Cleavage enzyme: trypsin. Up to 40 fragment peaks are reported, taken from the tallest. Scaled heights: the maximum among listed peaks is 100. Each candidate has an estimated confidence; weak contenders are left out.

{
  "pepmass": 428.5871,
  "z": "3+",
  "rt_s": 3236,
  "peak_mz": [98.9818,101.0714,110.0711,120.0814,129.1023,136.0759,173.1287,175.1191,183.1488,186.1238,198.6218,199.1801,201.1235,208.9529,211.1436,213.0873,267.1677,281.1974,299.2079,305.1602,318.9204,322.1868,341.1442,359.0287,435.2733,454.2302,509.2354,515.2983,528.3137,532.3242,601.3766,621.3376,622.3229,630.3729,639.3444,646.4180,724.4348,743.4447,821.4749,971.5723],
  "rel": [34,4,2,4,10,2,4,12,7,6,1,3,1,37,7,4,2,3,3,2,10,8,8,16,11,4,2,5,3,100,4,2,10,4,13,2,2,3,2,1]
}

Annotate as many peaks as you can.
101.07  imm. Q
120.08  imm. F
175.12  y1
183.15  internal LP-CO
186.12  b2
211.14  internal LP
213.09  internal PD
281.20  b3-H2O
299.21  b3
305.16  y2-NH3
322.19  y2
341.14  internal PDQ
435.27  y3
454.23  internal LPDQ
515.30  y4-NH3
532.32  y4
621.34  b6-H2O
622.32  b6-NH3
639.34  b6

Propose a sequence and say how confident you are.
1. GKLPDQIPLFR (prob. 99%)

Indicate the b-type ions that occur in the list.
b2, b3 and b6.

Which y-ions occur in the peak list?
y1, y2, y3 and y4.

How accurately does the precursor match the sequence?
Using the theoretical m/z of 428.5872, one obtains an error of -0.2 ppm.

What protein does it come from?
Coronin (SMACR_02227, A0A8S8ZN49), residues 68 to 78.